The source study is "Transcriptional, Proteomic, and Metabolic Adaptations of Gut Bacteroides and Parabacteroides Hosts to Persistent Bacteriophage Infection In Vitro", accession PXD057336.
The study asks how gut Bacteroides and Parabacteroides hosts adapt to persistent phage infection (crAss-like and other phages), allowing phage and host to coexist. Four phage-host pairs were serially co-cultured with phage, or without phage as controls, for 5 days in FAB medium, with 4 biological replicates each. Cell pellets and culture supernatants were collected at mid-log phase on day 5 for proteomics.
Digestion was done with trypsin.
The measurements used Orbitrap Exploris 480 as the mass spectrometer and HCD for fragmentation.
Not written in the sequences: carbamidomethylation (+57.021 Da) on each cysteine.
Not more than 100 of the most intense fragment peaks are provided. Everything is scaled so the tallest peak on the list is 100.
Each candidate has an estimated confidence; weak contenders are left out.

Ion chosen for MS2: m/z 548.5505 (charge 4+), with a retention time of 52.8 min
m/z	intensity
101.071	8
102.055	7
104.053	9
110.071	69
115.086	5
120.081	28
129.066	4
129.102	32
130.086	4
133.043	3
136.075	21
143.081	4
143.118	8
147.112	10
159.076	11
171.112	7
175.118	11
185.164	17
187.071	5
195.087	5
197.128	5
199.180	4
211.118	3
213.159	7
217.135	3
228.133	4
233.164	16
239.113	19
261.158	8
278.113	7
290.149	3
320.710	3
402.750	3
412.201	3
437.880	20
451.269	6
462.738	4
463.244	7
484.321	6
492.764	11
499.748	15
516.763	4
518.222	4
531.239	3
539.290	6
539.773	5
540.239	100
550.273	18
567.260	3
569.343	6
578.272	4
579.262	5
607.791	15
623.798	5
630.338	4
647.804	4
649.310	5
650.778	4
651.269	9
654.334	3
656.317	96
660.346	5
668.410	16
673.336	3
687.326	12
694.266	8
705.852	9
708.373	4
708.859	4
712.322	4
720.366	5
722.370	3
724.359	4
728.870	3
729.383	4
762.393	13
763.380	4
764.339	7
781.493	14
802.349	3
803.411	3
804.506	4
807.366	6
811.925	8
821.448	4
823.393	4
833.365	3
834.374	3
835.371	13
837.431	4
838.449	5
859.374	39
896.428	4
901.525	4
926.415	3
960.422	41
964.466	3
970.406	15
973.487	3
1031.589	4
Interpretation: LVNNKVIVPDDAEIERNPR - very high, 99%
Calculated monoisotopic mass: 2190.1757 Da | Precursor mass error: -1.3 ppm | Intensity explained: 28% | Bond coverage: 9 of 18 | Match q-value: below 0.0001 | Species: Bacteroides intestinalis | Observed mass: 2190.173 Da
Peak annotations: 656.317 (y11++); 437.880 (y11+++); 550.273 (y9++); 185.164 (a2); 668.410 (b6); 607.791 (y10++); 781.493 (b7); 762.393 (y13++); 492.764 (y8++); 175.118 (y1); 705.852 (y12++); 811.925 (y14++); 213.159 (b2); 102.055 (immonium E); 569.343 (b5); 660.346 (y17+++); 647.804 (y11-NH3++); 803.411 (y14-NH3++); 654.334 (y5-NH3)
Likely also present: HTGDFSMFR, 2+, precursor 549.24. Ions: 239.113 (b2); 687.326 (y5); 802.349 (y6); 859.374 (y7); 960.422 (y8)